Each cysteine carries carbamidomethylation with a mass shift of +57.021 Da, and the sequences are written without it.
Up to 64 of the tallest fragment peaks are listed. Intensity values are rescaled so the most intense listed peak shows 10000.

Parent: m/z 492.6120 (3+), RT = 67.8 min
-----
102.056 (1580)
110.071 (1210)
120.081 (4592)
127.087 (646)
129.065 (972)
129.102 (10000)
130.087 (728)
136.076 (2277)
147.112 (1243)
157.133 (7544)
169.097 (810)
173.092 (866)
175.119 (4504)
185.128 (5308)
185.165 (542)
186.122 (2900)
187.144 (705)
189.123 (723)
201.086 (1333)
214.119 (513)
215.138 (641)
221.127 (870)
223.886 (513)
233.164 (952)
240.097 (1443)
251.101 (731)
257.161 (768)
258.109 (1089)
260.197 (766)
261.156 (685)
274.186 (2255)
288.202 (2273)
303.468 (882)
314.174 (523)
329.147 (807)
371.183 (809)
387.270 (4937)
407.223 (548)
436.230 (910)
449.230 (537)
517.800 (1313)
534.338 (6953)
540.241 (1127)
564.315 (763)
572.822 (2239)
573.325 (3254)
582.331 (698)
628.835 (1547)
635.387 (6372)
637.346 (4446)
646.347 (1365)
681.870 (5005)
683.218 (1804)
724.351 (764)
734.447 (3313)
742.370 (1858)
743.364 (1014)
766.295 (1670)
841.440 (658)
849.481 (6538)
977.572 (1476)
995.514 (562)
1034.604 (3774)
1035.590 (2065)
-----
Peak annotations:
imm. E: 102.056
imm. F: 120.081
a(2): 157.133
internal-AE-CO: 173.092
y(1): 175.119
b(2): 185.128
internal-GK: 186.122
internal-AE: 201.086
internal-EQ-H2O: 240.097
y(2)-NH3: 257.161
internal-EQ: 258.109
y(2): 274.186
b(3): 314.174
internal-AEQ: 329.147
y(3): 387.270
y(9)^2: 517.800
y(4): 534.338
y(10)-H2O^2: 572.822
y(10)-NH3^2: 573.325
y(5): 635.387
y(11)-H2O^2: 637.346
y(11)^2: 646.347
y(12)^2: 681.870
b(7)-H2O: 724.351
y(6): 734.447
b(7): 742.370
b(8): 841.440
y(7): 849.481
y(8): 977.572
y(9): 1034.604
Best hit: LAEQGKDVTFLVR - 99%
Modifications: none
Elemental formula: C66H110N18O20
Monoisotopic mass: 1474.8144 Da
Precursor mass error: -0.1 ppm
Intensity explained: 68%
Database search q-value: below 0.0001
Source protein: 2-dehydropantoate 2-reductase (BATR1942_04985, A0ABN3Z831)
Taxon: Bacillus atrophaeus
Measured neutral mass: 1474.814 Da
Order not shown by the fragments: none

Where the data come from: The analysed material came from Bacillus atrophaeus ATCC 9372. Experimental condition: strain: ATCC 9372; material: spores; extract: SDS-PAGE single band, trypsin digest. The peptides result from digestion with trypsin. These spectra were measured on Q Exactive HF.